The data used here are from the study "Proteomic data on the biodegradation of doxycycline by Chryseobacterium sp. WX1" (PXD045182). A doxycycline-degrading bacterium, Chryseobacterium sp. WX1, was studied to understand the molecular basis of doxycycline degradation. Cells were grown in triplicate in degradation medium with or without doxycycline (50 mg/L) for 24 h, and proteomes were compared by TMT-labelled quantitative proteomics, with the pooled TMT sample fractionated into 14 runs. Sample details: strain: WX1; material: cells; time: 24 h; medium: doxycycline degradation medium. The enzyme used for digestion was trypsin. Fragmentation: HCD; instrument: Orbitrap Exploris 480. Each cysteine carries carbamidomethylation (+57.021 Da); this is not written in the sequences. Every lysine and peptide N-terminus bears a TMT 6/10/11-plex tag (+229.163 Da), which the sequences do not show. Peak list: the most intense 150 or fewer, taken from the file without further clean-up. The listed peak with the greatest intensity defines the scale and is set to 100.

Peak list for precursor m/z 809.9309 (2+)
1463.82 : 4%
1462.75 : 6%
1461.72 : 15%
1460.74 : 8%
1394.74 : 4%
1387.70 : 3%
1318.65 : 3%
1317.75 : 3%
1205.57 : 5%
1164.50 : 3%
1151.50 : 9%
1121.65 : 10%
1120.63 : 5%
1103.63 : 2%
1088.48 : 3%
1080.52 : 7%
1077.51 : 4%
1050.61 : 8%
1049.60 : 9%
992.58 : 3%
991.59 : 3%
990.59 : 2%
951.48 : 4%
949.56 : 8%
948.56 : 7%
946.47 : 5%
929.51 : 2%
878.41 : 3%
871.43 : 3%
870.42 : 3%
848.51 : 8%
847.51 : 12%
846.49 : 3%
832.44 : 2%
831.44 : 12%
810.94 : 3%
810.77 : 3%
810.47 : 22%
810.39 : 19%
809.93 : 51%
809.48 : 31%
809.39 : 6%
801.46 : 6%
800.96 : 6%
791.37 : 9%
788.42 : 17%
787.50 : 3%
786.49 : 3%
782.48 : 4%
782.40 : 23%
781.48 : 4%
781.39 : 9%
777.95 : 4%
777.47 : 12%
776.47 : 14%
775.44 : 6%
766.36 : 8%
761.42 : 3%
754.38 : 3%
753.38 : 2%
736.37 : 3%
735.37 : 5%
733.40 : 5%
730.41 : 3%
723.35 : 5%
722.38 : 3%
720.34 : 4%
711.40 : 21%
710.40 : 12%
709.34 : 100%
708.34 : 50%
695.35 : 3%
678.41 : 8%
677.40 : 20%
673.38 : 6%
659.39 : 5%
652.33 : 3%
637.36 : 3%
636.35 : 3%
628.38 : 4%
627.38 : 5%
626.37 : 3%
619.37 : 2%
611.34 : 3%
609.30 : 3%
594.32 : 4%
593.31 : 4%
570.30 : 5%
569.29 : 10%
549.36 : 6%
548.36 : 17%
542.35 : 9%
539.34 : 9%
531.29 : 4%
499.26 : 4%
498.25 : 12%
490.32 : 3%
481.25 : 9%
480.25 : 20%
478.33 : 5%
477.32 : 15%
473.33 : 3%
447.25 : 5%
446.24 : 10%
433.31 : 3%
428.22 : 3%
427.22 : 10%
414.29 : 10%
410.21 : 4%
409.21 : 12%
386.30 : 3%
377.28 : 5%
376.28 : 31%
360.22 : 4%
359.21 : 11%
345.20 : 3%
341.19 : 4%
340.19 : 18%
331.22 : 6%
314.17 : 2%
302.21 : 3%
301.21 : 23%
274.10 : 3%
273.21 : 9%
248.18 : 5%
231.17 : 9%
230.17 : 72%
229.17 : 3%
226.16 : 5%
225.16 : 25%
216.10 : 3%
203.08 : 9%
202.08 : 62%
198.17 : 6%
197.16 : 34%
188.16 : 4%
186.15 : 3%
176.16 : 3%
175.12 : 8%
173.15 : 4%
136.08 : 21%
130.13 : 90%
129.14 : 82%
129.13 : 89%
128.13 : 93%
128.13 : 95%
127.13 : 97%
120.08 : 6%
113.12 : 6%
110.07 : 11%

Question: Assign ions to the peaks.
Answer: 376.28: y1, 539.34: y2, 831.44: y4, 946.47: y5, 1077.51: y6, 1205.57: y7, 1318.65: y8, 301.21: b1, 414.29: b2, 542.35: b3, 673.38: b4, 788.42: b5, 951.48: b6, 1080.52: b7, 273.21: a1, 386.30: a2, 809.93: p^2+, 136.08: imm(Y), 230.17: intact tag, 127.13: reporter, 128.13: reporter, 128.13: reporter, 129.13: reporter, 129.14: reporter, 130.13: reporter, 231.17: intact tag isotope, 302.21: b1 isotope, 377.28: y1 isotope, 832.44: y4 isotope

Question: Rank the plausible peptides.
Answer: AIQMDYEYK, 0.99

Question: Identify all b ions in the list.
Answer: b1, b2, b3, b4, b5, b6 and b7.

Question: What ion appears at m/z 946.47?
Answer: m/z 946.47 is assigned as y5, that is, the last 5 residues (DYEYK), charge 1+.